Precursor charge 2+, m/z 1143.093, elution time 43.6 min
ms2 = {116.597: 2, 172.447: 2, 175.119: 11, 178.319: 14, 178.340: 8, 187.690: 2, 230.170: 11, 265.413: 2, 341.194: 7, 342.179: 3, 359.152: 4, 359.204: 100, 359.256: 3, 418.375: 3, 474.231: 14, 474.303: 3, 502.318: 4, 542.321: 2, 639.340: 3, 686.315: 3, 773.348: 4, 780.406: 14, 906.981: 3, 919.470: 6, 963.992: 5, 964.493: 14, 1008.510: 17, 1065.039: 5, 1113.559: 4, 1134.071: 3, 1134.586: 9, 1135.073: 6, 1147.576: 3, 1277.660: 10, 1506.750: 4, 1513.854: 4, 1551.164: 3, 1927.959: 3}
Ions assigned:
| m/z | ion |
|---|---|
| 175.119 | y_1 |
| 359.204 | y_3 |
| 474.231 | y_4 |
| 686.315 | y_6 |
| 773.348 | y_7 |
| 1277.660 | y_9 |
| 639.340 | y_9²⁺ |
| 502.318 | b_3 |
| 780.406 | b_5 |
| 1008.510 | b_7 |
| 963.992 | b_13²⁺ |
| 341.194 | y_3-H2O |
| 342.179 | y_3-NH3 |
| 1113.559 | y_8-NH3 |
| 1134.071 | p-H2O²⁺ |
| 1134.586 | p-NH3²⁺ |
| 230.170 | cleaved tag |
Peptide: SGK(+229.16)YDLDFK(+229.16)SPDDPSR
Estimated confidence: 99%
Not ruled out: none
PTMs: a TMT 6/10/11-plex tag on K3 and a TMT 6/10/11-plex tag on K9 | Molecular formula: C95[13C]8H159N23[15N]2O33 | Calculated monoisotopic mass: 2284.1741 Da | Intensity explained: 70% | Cleavages seen: 8 of 15 | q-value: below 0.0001 | From protein: Alpha-enolase (ENO1, P06733) | Location: 254-269 | Organism: Homo sapiens

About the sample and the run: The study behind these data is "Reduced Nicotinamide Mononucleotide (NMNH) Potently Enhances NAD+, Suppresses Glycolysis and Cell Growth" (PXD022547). Source species: Homo sapiens. Experimental condition: material: cultured cells. Digest: trypsin. Setup: Orbitrap Fusion Lumos, HCD.